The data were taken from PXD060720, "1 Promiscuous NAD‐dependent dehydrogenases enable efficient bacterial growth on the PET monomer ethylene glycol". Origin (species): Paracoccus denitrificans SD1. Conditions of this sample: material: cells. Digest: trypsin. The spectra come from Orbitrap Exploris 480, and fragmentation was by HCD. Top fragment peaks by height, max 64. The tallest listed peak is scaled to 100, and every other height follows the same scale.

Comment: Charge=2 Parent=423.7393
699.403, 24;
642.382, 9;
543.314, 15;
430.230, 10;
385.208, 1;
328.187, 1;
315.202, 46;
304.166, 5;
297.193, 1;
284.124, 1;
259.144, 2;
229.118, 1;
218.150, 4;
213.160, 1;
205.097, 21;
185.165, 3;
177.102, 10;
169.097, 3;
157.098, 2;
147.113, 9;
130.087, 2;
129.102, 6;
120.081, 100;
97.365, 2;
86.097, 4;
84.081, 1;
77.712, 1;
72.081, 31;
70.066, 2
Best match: FGVIDPAK (prob. 0.99)
Modifications: none
Calculated monoisotopic mass: 845.4647 Da
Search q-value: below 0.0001
Source protein: Chaperonin GroEL (groEL1, A1B877)
Residues: 492-499
Taxon: Paracoccus denitrificans
Precursor neutral mass: 845.464 Da
Order taken from the database: none
Peaks accounted for:
70.066: imm. P
72.081: imm. V
84.081: imm. K-NH3
86.097: imm. L/I
120.081: imm. F
129.102: y1-H2O
130.087: y1-NH3
147.113: y1
157.098: internal-GV
169.097: internal-PA
177.102: a2
185.165: internal-VI-CO
205.097: b2
213.160: internal-VI
218.150: y2
229.118: internal-ID
284.124: internal-DPA
297.193: y3-H2O
304.166: b3
315.202: y3
328.187: internal-VID
385.208: internal-GVID
430.230: y4
543.314: y5
642.382: y6
699.403: y7